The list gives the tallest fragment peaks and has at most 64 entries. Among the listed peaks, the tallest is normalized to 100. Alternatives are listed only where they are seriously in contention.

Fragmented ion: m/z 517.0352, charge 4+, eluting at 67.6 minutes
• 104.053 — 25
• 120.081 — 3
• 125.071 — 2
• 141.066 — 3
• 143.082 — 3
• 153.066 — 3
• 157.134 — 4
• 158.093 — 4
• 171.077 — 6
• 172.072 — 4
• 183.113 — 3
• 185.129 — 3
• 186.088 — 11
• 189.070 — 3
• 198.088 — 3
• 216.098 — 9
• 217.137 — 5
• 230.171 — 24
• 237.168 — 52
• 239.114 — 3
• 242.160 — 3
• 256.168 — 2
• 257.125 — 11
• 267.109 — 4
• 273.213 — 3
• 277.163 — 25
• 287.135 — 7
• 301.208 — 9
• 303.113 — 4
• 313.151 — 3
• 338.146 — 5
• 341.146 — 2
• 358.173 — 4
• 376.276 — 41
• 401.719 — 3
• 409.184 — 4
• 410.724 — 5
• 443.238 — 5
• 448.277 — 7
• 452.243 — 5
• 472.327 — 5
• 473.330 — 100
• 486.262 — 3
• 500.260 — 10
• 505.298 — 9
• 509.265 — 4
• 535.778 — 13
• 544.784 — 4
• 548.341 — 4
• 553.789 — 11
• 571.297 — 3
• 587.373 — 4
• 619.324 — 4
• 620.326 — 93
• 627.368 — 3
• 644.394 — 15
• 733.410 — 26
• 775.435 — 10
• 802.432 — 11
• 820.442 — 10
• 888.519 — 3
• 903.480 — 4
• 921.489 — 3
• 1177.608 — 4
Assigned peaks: 104.053 = Imm-M, 120.081 = Imm-F, 143.082 = AA internal, 157.134 = AI-CO internal, 158.093 = NA-CO internal, 172.072 = GN internal, 185.129 = AI internal, 186.088 = NA internal, 189.070 = MG internal, 198.088 = TN-H2O internal, 216.098 = TN internal, 230.171 = cleaved tag, 237.168 = y2++, 256.168 = AAI internal, 257.125 = NAA internal, 273.213 = a1, 287.135 = TNA internal, 301.208 = b1, 303.113 = MGN internal, 358.173 = TNAA internal, 376.276 = y1, 448.277 = b2, 473.330 = y2, 505.298 = b3, 587.373 = y3, 620.326 = b4, 627.368 = y4-NH3, 644.394 = y4, 733.410 = b5, 775.435 = y5, 802.432 = b6-H2O, 820.442 = b6, 888.519 = y6, 903.480 = b7-H2O, 921.489 = b7, 1177.608 = b10
Ranked matches:
  [+229.1629]-AFGDLSTNAAIMGNPK[+229.1629]	0.99
Formula: C85[13C]8H151N21[15N]2O27S
Monoisotopic mass: 2064.1080 Da
Precursor error: +1.8 ppm
Matched intensity: 78%
Cleavages seen: 13 of 15
Protein: Hemoglobin subunit epsilon 1 (HBE1, A0A669B8U4)
Residues: 105-120
Neutral mass: 2064.112 Da
Order not shown by the fragments: N8-A10

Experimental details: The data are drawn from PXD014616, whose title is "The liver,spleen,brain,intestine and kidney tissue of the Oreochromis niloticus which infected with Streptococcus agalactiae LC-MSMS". Derived from Oreochromis niloticus niloticus. Conditions of this sample: fraction: 5. The peptides result from digestion with trypsin. Tandem mass spectra were obtained on Q Exactive by means of HCD fragmentation.